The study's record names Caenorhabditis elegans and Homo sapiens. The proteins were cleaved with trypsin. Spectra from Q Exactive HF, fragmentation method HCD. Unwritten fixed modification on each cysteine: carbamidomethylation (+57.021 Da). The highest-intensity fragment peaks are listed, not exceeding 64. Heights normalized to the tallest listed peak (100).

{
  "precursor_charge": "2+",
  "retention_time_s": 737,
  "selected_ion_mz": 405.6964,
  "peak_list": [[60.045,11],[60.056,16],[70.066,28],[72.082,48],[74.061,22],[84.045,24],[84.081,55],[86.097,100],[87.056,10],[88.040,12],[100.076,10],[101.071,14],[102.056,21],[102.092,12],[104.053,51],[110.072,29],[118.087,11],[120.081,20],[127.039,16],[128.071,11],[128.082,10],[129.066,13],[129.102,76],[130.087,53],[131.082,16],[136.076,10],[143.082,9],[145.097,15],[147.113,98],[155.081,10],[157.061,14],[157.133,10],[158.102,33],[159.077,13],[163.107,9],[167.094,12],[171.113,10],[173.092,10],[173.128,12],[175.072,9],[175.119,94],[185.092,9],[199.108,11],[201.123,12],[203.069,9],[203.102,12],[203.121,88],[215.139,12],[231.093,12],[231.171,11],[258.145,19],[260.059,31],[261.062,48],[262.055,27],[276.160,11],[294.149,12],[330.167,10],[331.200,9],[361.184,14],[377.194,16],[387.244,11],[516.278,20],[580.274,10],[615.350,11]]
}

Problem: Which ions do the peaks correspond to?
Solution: imm(V) at 72.082 | imm(T) at 74.061 | imm(K-NH3) at 84.081 | imm(N) at 87.056 | imm(M) at 104.053 | y1-H2O at 129.102 | y1-NH3 at 130.087 | y1 at 147.113 | a2 at 203.121 | y2 at 294.149 | y3-CH4SO at 331.200 | y5-CH4SO at 516.278 | y5 at 580.274 | y6-CH4SO at 615.350

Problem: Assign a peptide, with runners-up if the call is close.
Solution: MVNATM[Oxidation]K
How sure: 90%
Other candidates: none close

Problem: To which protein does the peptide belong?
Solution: Mitochondrial import inner membrane translocase subunit TIM23 (timm-23, Q9XVQ2, Caenorhabditis elegans), residues 150 to 156.

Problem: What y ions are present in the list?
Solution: y1, y2 and y5.

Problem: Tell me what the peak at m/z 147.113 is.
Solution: m/z 147.113 is assigned as y1, that is, the last residue (K), charge 1+.